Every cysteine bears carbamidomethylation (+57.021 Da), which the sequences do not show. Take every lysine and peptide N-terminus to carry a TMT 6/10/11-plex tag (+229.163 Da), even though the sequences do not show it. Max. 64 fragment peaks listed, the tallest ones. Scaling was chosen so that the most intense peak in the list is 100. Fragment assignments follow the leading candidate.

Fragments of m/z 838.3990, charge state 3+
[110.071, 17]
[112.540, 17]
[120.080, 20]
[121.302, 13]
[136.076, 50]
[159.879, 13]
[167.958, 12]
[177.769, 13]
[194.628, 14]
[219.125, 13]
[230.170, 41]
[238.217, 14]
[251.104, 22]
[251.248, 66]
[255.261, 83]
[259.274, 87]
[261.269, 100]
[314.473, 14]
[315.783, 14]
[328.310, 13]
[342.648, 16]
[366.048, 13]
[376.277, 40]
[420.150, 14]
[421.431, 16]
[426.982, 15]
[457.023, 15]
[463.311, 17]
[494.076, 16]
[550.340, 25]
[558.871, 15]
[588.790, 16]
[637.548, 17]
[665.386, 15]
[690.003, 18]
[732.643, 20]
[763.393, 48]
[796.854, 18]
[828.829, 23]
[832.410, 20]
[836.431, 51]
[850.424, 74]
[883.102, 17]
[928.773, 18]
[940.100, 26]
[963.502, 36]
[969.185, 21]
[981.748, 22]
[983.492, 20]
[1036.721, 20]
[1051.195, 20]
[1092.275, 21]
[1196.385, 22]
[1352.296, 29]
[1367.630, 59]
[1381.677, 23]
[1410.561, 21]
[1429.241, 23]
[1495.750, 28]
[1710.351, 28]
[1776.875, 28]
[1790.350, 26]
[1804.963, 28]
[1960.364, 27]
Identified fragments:
- y1, 376.28
- y2, 463.31
- y3, 550.34
- y6, 836.43
- y7, 983.49
- b5, 763.39
- b6, 850.42
- b7, 963.50
- b11, 1367.63
- F immonium, 120.08
- Y immonium, 136.08
- cleaved tag, 230.17
First choice: FQGSNSISSDDYFGDNSSK (confidence 99%)
Modifications: only the fixed ones | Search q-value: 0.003

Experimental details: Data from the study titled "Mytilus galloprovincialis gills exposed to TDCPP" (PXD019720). Species: Mytilus galloprovincialis. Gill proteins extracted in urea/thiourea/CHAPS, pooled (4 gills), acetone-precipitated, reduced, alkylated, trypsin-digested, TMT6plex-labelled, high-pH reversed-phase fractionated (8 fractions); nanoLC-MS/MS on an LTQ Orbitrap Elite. Sample conditions: run type: fraction series; material: gills; mixed conditions: control, solvent control (acetone) and TDCPP 10 µg/L at 7 and 28 days; extract: high pH reversed-phase peptide fraction; fraction: fraction 4. Protein digestion was performed with trypsin. Spectra from LTQ Orbitrap Elite.